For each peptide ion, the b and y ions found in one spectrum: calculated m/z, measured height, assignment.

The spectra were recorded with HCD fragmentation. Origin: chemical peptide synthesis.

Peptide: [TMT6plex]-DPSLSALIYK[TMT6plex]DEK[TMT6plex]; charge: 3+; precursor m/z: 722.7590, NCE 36
345.197=1.00 = b1
376.276=0.24 = y1
442.250=0.02 = b2
489.305=0.07 = y4++
505.318=0.40 = y2
529.282=0.06 = b3
570.837=0.18 = y5++
620.345=0.17 = y3
627.379=0.12 = y6++
642.366=0.08 = b4
683.921=0.08 = y7++
719.440=0.06 = y8++
729.398=0.09 = b5
762.956=0.13 = y9++
773.966=0.10 = b10++
800.435=0.18 = b6
819.498=0.07 = y10++
831.479=0.30 = b11++
863.014=0.05 = y11++
896.001=0.07 = b12++
911.540=0.86 = y12++
913.519=0.21 = b7
977.603=0.11 = y4
1026.603=0.11 = b8
1140.667=0.21 = y5
1189.667=0.03 = b9
1253.751=0.09 = y6
1366.835=0.04 = y7
1437.872=0.02 = y8
1524.904=0.03 = y9

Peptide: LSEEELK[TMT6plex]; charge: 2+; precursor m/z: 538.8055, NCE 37
201.123=0.13 = b2
330.166=0.03 = b3
376.276=1.00 = y1
459.209=0.02 = b4
489.360=0.71 = y2
588.251=0.01 = b5
618.402=0.51 = y3
747.445=0.40 = y4
876.488=0.17 = y5
963.520=0.14 = y6

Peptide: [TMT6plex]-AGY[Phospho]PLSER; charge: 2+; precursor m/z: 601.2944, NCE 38
175.119=1.00 = y1
301.207=0.28 = b1
304.162=0.19 = y2
358.229=0.17 = b2
391.194=0.27 = y3
504.278=0.02 = y4
698.311=0.04 = b4
811.395=0.24 = b5
844.360=0.03 = y6
898.427=0.03 = b6
901.382=0.14 = y7
1027.470=0.17 = b7

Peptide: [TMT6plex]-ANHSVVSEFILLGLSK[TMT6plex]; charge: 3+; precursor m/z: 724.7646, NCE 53
276.658=0.55 = b3++
301.207=0.08 = b1
320.174=1.00 = b4++
369.708=0.29 = b5++
376.276=0.17 = y1
415.250=0.38 = b2
419.243=0.11 = b6++
462.759=0.07 = b7++
463.308=0.22 = y2
527.280=0.03 = b8++
552.309=0.23 = b3
576.392=0.05 = y3
633.413=0.17 = y4
639.341=0.25 = b4
738.410=0.12 = b5
746.497=0.04 = y5
837.478=0.05 = b6
859.581=0.01 = y6
924.510=0.01 = b7
1053.553=0.03 = b8